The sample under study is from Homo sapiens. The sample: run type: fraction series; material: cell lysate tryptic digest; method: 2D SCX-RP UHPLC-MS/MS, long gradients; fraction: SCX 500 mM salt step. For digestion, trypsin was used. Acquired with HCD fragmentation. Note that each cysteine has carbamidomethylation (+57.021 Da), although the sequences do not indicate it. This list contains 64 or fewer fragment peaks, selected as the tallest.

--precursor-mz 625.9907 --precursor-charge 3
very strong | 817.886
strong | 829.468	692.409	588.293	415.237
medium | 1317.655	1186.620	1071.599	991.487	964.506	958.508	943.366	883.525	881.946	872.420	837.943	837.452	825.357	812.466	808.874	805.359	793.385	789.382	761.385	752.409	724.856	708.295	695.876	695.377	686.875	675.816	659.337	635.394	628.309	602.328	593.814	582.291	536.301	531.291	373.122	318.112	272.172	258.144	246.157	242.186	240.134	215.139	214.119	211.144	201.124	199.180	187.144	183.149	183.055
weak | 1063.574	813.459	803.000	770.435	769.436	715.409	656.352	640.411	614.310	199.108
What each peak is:
mz,ion
635.394,y5
692.409,y6 +G
829.468,y7 +H
415.237,y7 2+
958.508,y8 +Q[Deamidated]
1071.599,y9 +L
536.301,y9 2+
1186.620,y10 +D
593.814,y10 2+
1317.655,y11 +M
659.337,y11 2+
724.856,y12 2+ +M
789.382,y13 2+ +E
817.886,y14 2+ +G
588.293,y15 3+ +K
242.186,b2 +LK
805.359,b7
808.874,y14-H2O 2+
201.124,int. SL
240.134,int. GSL-H2O
258.144,int. GSL
318.112,int. GEM
Proposed peptide: LKGEMMDLQ[Deamidated]HGSLFLR
Posterior probability: 99%
Alternative assignments: nothing close
Modified residues: deamidation on Q9
Elemental formula: C82H134N22O24S2
From protein: L-lactate dehydrogenase A chain (LDHA, P00338)
Location: 58-73
Protein's organism: Homo sapiens
Measured neutral mass: 1874.950 Da